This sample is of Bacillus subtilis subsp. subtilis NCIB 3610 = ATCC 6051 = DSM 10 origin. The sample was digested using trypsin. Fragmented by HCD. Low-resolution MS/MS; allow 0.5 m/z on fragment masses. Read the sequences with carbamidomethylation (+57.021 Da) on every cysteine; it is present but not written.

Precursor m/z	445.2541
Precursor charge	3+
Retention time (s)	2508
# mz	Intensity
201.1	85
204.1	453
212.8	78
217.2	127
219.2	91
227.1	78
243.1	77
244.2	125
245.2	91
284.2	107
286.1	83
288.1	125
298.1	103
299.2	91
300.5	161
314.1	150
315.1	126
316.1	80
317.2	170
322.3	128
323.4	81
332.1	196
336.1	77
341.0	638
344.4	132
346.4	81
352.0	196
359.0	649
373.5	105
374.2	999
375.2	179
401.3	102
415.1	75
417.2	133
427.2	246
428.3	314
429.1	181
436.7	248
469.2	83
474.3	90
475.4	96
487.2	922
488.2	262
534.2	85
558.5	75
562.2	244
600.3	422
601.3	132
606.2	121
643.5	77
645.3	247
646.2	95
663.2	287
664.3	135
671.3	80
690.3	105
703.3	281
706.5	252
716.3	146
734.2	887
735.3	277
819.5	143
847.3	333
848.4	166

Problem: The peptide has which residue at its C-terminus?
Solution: K (lysine).

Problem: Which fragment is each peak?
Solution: 204.1 is y2 | 217.2 is b3(2+) | 244.2 is y5(2+) | 286.1 is b2 | 300.5 is y6(2+) | 317.2 is y3 | 332.1 is b5(2+) | 336.1 is y7(2+) | 374.2 is y4 | 375.2 is y4 13C | 469.2 is y5-H2O | 487.2 is y5 | 488.2 is y5 13C | 534.2 is a4 | 562.2 is b4 | 600.3 is y6 | 601.3 is y6 13C | 663.2 is b5 | 664.3 is b5 13C | 671.3 is y7 | 716.3 is b6-H2O | 734.2 is b6 | 735.3 is b6 13C | 847.3 is b7 | 848.4 is b7 13C

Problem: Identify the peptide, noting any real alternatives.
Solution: ERFETAILGLGK, 0.99